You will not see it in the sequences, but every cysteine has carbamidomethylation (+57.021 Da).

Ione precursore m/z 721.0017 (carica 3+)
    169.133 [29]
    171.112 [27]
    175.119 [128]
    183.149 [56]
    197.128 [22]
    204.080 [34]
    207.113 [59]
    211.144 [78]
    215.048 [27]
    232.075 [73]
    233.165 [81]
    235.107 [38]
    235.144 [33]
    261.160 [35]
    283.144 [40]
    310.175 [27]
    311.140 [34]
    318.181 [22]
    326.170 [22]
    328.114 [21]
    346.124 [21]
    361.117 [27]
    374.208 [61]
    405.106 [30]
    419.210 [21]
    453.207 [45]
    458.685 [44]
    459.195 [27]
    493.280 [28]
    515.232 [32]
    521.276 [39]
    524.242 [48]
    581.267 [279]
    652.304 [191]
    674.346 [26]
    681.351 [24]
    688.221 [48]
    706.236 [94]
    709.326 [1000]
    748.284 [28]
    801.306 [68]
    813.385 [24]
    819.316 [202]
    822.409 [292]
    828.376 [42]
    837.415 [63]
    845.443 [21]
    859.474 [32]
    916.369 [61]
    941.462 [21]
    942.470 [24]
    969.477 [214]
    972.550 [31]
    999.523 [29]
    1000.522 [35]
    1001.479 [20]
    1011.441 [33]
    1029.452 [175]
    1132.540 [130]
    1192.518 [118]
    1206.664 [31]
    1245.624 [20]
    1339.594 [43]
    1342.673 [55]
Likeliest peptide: ACEDTELPLYFIGAGAYDR [99%]
Molecular formula: C96H141N23O32S; Monoisotopic mass: 2159.9834 Da; Precursor mass error: -0.0 ppm; Share of listed intensity explained: 84%; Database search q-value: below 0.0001; Observed mass: 2159.983 Da
Peaks accounted for: 709.33 is y7 | 822.41 is y8 | 581.27 is y5 | 969.48 is y9 | 819.32 is b7 | 652.30 is y6 | 1029.45 is b9 | 1132.54 is y10 | 175.12 is y1 | 1192.52 is b10 | 706.24 is b6 | 233.17 is internal-FI-CO | 211.14 is internal-LP | 232.08 is b2 | 801.31 is b7-H2O | 374.21 is internal-PLY | 916.37 is b8 | 207.11 is internal-AY-CO | 183.15 is internal-LP-CO | 1342.67 is y12 | 688.22 is b6-H2O | 524.24 is y4 | 453.21 is y3 | 1339.59 is b11 | 283.14 is internal-YF-CO | 521.28 is internal-PLYF | 235.11 is internal-AY | 261.16 is internal-FI | 204.08 is a2 | 311.14 is internal-YF | 1011.44 is b9-H2O | 405.11 is internal-CED | 361.12 is b3 | 171.11 is internal-IG | 318.18 is internal-FIG | 346.12 is internal-EDT | 328.11 is internal-EDT-H2O | 1245.62 is y11

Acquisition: The origin of the sample is Aquifex aeolicus. Sample conditions: strain: VF5; material: cells; medium: SME mineral medium with H2/CO2 and thiosulfate; time: late exponential phase; extract: soluble fraction. Protein digestion was performed with trypsin. The peptide ions were fragmented by HCD; the mass spectrometer was Q Exactive.